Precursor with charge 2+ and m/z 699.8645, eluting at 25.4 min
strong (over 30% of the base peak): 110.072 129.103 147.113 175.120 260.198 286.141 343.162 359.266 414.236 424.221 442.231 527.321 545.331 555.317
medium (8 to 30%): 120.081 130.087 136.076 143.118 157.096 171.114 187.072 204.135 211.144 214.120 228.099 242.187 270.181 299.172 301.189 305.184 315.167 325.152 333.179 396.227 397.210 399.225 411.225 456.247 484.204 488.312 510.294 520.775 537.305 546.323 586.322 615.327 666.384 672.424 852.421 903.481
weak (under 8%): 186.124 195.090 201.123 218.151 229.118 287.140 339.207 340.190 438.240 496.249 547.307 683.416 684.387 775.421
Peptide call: STGLHQLDIETGK (prob. 0.90)
PTMs: none | Precursor error: -0.4 ppm | Explained intensity: 21% | Bonds covered: 7 of 12 | Order not shown by the fragments: S1-L4, L7-D8, I9-E10
Fragment matches: y1-H2O = 129.103, y1 = 147.113, imm(H) = 110.072, y1-NH3 = 130.087, y2 = 204.135, y3 = 305.184, b8 = 852.421, y9++ = 520.775, b3-H2O = 228.099, y8 = 903.481, y5 = 547.307, y7 = 775.421, b5 = 496.249, y2-H2O = 186.124

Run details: Proteolysis: trypsin. Fragmentation | HCD.